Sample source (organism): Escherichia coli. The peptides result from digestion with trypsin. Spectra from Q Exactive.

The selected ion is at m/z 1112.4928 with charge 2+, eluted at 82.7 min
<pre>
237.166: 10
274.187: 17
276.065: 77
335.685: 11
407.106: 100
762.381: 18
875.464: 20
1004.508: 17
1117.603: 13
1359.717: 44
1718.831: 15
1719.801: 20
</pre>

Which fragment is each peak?
- 274.187: y2
- 276.065: b2
- 407.106: b3
- 762.381: y6
- 875.464: y7
- 1004.508: y8
- 1359.717: y11

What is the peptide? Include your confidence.
* C(cam)DMVDDEELLELVEMEVR (0.99)

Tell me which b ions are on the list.
b2 and b3.